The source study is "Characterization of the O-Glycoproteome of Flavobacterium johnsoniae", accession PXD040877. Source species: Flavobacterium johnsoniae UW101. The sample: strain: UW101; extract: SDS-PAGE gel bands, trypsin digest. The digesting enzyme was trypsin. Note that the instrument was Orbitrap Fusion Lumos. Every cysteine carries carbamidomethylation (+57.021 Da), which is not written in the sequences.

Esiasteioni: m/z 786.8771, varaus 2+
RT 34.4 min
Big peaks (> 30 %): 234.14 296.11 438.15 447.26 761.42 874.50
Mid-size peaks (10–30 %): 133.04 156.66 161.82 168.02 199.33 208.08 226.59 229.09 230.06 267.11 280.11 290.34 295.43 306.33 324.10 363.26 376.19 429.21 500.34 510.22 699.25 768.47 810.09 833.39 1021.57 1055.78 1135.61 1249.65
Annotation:
296.11 → a2
761.42 → y7
447.26 → y4
874.50 → y8
234.14 → y2
438.15 → b3
324.10 → b2
1249.65 → y11
699.25 → b5
1135.61 → y10
1021.57 → y9
133.04 → a1
229.09 → NN internal
429.21 → SNIN internal
Best hit: CYNNFISNINVSK
Confidence: very high
Precursor error: -0.4 ppm
Explained intensity: 61%
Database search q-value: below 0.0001
Protein: Secretion system C-terminal sorting domain-containing protein (Fjoh_1188, A5FKP5)
Location: 625-637
Protein's organism: Flavobacterium johnsoniae
Stretches of unproven order: C1-Y2, S7-I9, N10-V11, S12-K13